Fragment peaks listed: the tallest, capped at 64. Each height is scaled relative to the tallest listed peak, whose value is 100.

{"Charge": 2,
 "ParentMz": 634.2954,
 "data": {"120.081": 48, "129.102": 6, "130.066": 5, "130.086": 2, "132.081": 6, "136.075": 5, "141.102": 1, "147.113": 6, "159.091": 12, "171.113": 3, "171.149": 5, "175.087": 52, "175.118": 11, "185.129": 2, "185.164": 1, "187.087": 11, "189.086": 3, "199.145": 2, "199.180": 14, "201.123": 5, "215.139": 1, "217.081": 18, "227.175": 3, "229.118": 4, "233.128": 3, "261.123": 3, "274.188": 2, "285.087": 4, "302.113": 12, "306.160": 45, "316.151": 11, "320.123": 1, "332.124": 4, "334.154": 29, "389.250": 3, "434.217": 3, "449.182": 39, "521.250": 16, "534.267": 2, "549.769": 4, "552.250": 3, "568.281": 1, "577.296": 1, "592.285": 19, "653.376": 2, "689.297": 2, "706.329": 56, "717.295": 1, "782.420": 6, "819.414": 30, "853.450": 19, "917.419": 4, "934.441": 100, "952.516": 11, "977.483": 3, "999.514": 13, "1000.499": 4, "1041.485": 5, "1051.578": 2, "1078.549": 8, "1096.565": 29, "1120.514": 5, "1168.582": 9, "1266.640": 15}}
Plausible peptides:
1) FWDINASC(+57.02)VR (confidence 99%)
PTMs: carbamidomethylation on C8
Calculated mass: 1266.5815 Da
Cleavages seen: 9 of 9
Observed mass: 1266.576 Da
Order not shown by the fragments: none
Marked peaks:
  934.441 y8+
  706.329 y6+
  120.081 immonium F
  306.160 a2+
  449.182 b3+
  819.414 y7+
  334.154 b2+
  592.285 y5+
  521.250 y4+
  159.091 immonium W
  302.113 int WD
  175.118 y1+
  201.123 int DI-CO
  1120.514 y9+
  917.419 y8-NH3+
  229.118 int DI
  552.250 y9-NH3++
  434.217 y3+
  689.297 y6-NH3+
  274.188 y2+

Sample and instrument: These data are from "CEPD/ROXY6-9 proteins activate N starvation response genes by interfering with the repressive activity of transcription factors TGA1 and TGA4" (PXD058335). The sample analysed here came from Arabidopsis thaliana. Sample details: strain: Col-0; material: root; treatment: biotin 150 µM, 1 h; extract: streptavidin pull-down of biotinylated proteins. Digestion protease: trypsin. Tandem mass spectra were obtained on Q Exactive HF. Where isotope peaks gave a fragment's charge, it was converted to its singly charged m/z.